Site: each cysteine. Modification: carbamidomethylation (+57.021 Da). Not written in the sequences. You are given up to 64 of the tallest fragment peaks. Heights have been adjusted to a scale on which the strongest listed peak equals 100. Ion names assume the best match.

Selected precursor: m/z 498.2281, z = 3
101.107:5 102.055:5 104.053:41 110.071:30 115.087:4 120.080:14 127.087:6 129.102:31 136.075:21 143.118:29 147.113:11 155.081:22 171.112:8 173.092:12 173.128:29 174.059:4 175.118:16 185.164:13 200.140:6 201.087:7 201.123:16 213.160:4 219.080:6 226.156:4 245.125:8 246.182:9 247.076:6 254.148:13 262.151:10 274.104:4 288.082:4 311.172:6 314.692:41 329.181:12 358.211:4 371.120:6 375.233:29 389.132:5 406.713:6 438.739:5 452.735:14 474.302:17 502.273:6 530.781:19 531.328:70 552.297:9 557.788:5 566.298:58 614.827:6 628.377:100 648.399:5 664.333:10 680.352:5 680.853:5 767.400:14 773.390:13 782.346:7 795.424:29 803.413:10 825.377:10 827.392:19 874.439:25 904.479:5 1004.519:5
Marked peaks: 147.113 -> y_1; 246.182 -> y_2; 773.390 -> y_7; 874.439 -> y_8; 247.076 -> b_2; 129.102 -> y_1-H2O; 219.080 -> a_2; 101.107 -> K immonium; 104.053 -> M immonium; 110.071 -> H immonium; 120.080 -> F immonium
Assignment: MDGDTVTGFAHDVK
How sure: 90%
Modifications: none
Elemental formula: C63H97N17O23S
Theoretical neutral mass: 1491.6664 Da
Error: -2.6 ppm
Cleavages seen: 5 of 13
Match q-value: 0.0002
Measured neutral mass: 1491.662 Da
Residues the ladder does not order: M1-D2, G3-V6, G8-D12
Likely co-fragmented peptide: KAEPGNAVHVGAPMPGVISR, charge 4, m/z 497.52; its peaks: 175.118 -> y_1; 200.140 -> b_2; 262.151 -> y_2; 329.181 -> b_3; 375.233 -> y_3; 474.302 -> y_4; 531.328 -> y_5; 628.377 -> y_6; 767.400 -> b_8

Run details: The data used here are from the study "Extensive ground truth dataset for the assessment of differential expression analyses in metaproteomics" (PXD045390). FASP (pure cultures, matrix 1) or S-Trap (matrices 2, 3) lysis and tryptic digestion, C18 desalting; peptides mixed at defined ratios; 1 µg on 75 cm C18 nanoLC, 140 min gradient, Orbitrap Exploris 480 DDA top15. Protease for the digest: trypsin. MS/MS on Orbitrap Exploris 480, fragmentation by HCD.